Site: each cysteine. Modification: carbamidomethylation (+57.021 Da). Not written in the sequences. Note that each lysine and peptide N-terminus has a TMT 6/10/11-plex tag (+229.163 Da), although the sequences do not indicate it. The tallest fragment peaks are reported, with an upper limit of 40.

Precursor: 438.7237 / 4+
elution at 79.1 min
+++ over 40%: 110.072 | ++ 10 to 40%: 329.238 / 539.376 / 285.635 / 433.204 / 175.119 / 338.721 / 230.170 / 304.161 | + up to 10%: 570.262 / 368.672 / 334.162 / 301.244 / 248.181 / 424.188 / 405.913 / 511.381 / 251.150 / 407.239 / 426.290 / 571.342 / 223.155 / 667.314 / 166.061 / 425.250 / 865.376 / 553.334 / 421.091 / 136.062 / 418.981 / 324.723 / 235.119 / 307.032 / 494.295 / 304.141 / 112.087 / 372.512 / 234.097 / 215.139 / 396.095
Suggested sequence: VPLHLES(ph)PHEER, 99%
Molecular formula: C71[13C]4H120N20[15N]O25P | Calculated monoisotopic mass: 1750.8606 Da | Explained intensity: 81% | Bond coverage: 9 of 11 | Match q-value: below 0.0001 | Measured neutral mass: 1750.866 Da
Peak identities: 110.072 = imm. H; 112.087 = imm. R-NH3; 175.119 = y1; 223.155 = internal LH-CO; 230.170 = tag ion; 235.119 = internal PH; 251.150 = internal LH; 285.635 = y4²⁺; 301.244 = a1; 304.161 = y2; 329.238 = b1; 334.162 = y5²⁺; 338.721 = b4²⁺; 368.672 = y6-H3PO4²⁺; 426.290 = b2; 433.204 = y3; 494.295 = b7-H3PO4²⁺; 511.381 = a3; 539.376 = b3; 570.262 = y4; 667.314 = y5; 865.376 = y7-H3PO4

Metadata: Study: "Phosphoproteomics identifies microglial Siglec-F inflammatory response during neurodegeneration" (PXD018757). Sample from Mus musculus. Digestion of the proteins employed trypsin. Frag. method: HCD.